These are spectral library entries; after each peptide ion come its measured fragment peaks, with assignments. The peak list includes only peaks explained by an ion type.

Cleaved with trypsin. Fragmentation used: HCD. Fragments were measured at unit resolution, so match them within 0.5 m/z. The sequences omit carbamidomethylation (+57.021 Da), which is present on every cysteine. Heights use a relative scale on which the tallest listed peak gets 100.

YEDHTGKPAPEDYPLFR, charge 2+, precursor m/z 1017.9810
x=175.2 y=11 <y1>, x=517.3 y=15 <a4>, x=527.3 y=3 <b4-18>, x=532.4 y=8 <y4>, x=618.4 y=6 <a5>, x=628.4 y=4 <b5-18>
x=646.4 y=6 <b5>, x=685.3 y=4 <b6-18>, x=695.5 y=53 <y5>, x=696.5 y=20 <y5+i>, x=703.4 y=4 <b6>, x=810.5 y=6 <y6>
x=813.5 y=9 <b7-18>, x=831.5 y=11 <b7>, x=999.6 y=3 <b9>, x=1009.1 y=3 <parent-18^2>, x=1036.7 y=15 <y8>, x=1037.6 y=6 <y8+i>
x=1107.7 y=6 <y9>, x=1204.8 y=100 <y10>, x=1332.9 y=5 <y11>, x=1333.9 y=4 <y11+i>, x=1389.9 y=14 <y12>, x=1390.9 y=7 <y12+i>
x=1491.0 y=11 <y13>, x=1492.0 y=4 <y13+i>
Confidence: almost certain, 99%